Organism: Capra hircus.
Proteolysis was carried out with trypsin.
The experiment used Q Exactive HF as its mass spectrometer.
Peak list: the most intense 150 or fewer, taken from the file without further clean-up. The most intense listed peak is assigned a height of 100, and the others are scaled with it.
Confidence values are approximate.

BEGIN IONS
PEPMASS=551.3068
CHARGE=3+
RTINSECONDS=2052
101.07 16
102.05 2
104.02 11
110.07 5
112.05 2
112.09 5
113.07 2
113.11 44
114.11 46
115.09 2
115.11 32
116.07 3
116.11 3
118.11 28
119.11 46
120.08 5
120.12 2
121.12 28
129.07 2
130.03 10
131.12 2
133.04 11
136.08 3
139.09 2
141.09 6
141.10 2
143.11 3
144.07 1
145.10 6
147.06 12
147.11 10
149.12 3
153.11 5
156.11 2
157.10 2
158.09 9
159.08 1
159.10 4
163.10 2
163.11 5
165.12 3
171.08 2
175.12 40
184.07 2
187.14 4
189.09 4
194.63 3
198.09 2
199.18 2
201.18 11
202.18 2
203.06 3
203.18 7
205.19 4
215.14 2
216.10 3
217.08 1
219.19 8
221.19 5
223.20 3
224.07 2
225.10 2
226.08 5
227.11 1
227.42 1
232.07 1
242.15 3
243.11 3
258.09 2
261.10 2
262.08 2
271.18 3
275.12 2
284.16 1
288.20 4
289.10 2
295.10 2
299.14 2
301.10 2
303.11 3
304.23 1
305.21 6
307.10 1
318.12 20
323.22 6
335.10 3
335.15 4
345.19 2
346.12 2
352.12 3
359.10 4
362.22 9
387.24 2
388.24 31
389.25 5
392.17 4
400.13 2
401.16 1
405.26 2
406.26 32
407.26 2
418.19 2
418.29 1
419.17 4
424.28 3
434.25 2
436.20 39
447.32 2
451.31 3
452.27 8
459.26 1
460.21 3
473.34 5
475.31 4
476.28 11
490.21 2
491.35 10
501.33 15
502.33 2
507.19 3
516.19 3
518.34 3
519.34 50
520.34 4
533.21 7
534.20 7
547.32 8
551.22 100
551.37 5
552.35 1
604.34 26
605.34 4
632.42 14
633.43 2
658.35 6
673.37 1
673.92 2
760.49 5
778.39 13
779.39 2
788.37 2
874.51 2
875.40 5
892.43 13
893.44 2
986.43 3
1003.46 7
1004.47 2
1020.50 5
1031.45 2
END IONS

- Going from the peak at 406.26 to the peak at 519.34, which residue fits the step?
  Gap: 113.08 | Match: leucine or isoleucine (L/I) | Residue mass: 113.08

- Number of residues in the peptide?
  The peptide has 12 residues.

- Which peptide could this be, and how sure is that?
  {"[iTRAQ8plex]-TLIQNC[Propionamide]GASTIR": "90%"}

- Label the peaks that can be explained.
  Imm-Q: 101.07
Imm-R-NH3: 112.09
tag reporter: 113.11
tag reporter: 114.11
tag reporter: 115.11
tag reporter: 116.11
tag reporter: 118.11
tag reporter: 119.11
tag reporter: 120.12
tag reporter: 121.12
y1-NH3: 158.09
y1: 175.12
internal GAS-H2O: 198.09
internal GAS: 216.10
y2-NH3: 271.18
y2: 288.20
internal C[Propionamide]GA: 303.11
b1: 406.26
b1 isotope: 407.26
y4-NH3: 459.26
y4: 476.28
a2: 491.35
b2-H2O: 501.33
b2-H2O isotope: 502.33
b2: 519.34
b2 isotope: 520.34
y5: 547.32
y6: 604.34
y6 isotope: 605.34
b3: 632.42
b3 isotope: 633.43
b4: 760.49
y7: 778.39
y7 isotope: 779.39
b5: 874.51
y8-NH3: 875.40
y8: 892.43
y8 isotope: 893.44
y9-NH3: 1003.46
y9-NH3 isotope: 1004.47
y9: 1020.50

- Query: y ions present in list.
  y1, y2, y4, y5, y6, y7, y8 and y9.